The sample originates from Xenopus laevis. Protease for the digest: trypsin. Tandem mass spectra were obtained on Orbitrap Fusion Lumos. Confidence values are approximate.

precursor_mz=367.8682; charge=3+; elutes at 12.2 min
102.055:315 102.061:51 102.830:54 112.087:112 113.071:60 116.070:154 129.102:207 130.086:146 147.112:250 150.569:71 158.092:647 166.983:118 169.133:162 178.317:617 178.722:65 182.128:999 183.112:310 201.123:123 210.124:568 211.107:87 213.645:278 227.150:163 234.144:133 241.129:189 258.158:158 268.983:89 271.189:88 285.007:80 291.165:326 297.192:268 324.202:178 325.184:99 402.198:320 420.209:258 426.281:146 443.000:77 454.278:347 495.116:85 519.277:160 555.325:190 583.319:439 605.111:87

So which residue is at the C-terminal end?
That is lysine (K).

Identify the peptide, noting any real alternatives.
- TRPVEVEGSK | 0.99

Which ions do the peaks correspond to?
147.11 -> y1+; 234.14 -> y2+; 291.17 -> y3+; 420.21 -> y4+; 519.28 -> y5+; 258.16 -> b2+; 454.28 -> b4+; 583.32 -> b5+; 129.10 -> y1-H2O+; 130.09 -> y1-NH3+; 402.20 -> y4-H2O+; 241.13 -> b2-NH3+; 426.28 -> a4+; 555.33 -> a5+; 102.06 -> imm E; 112.09 -> imm R-NH3

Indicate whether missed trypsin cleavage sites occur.
There are none.